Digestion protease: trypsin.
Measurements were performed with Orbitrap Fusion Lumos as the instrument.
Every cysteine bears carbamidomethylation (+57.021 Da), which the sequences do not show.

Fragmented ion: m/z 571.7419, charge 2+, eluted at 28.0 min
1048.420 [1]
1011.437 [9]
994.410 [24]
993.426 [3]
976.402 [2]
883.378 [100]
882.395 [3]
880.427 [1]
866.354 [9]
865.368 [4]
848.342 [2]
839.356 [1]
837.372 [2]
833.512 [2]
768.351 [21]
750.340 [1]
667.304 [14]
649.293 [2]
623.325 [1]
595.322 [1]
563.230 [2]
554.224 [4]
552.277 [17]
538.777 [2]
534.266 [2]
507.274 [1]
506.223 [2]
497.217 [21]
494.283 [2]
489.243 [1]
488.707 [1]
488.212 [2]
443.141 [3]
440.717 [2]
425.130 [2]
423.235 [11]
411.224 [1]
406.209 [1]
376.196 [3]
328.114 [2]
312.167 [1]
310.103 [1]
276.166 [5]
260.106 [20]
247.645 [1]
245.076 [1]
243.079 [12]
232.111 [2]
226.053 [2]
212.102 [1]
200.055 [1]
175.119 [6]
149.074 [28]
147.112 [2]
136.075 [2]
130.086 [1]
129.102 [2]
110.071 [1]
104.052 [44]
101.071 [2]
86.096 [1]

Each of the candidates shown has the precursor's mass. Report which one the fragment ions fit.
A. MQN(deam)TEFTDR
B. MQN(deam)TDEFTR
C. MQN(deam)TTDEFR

Answer: B (MQN(deam)TDEFTR). Ion matches (b and y): 7 for A, 10 for B and 7 for C.

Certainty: very high
Explained peaks:
m/z 175.119: y1
m/z 276.166: y2
m/z 423.235: y3
m/z 552.277: y4
m/z 667.304: y5
m/z 768.351: y6
m/z 883.378: y7
m/z 1011.437: y8
m/z 506.223: y8²⁺
m/z 260.106: b2
m/z 406.209: y3-NH3
m/z 534.266: y4-H2O
m/z 649.293: y5-H2O
m/z 750.340: y6-H2O
m/z 865.368: y7-H2O
m/z 866.354: y7-NH3
m/z 993.426: y8-H2O
m/z 994.410: y8-NH3
m/z 497.217: y8-H2O²⁺
m/z 243.079: b2-NH3
m/z 232.111: a2
m/z 563.230: parent-NH3²⁺
m/z 245.076: int(DE)
m/z 101.071: imm Q
m/z 104.052: imm M